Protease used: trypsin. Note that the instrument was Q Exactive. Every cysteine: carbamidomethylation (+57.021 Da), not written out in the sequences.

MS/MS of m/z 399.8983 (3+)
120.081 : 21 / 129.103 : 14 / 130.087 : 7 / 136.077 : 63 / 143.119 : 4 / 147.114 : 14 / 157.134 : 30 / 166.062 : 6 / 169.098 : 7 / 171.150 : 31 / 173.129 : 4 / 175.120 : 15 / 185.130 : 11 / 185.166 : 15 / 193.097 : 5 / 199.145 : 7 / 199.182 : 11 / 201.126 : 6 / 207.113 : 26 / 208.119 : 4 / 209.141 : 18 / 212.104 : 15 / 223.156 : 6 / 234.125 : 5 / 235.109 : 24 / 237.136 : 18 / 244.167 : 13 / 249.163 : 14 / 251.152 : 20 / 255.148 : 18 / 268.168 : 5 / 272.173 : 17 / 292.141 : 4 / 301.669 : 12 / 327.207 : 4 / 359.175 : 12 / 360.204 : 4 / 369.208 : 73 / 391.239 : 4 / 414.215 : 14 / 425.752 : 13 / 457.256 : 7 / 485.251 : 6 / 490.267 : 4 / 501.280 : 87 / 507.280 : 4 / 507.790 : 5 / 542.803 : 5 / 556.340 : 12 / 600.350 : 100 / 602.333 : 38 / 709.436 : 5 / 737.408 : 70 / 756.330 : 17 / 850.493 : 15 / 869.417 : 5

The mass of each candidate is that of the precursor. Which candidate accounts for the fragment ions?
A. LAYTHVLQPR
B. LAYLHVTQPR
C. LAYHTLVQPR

The answer is B. A count of matched b and y ions gives 7 for A, 11 for B and 8 for C.

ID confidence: 99%
Annotation: {"Imm-Y": 136.077, "a2": 157.134, "int VT-CO": 173.129, "y1": 175.120, "b2": 185.130, "int VT": 201.126, "int AY-CO": 207.113, "int AY-CO 13C": 208.119, "int HV-CO": 209.141, "int LH-CO": 223.156, "int AY": 235.109, "int HV": 237.136, "int LH": 251.152, "y2-NH3": 255.148, "y2": 272.173, "y6-H2O++": 360.204, "y6++": 369.208, "int YLH": 414.215, "y7++": 425.752, "int AYLH": 485.251, "y4": 501.280, "y8++": 507.280, "y9++": 542.803, "y5": 600.350, "y6": 737.408, "y7": 850.493}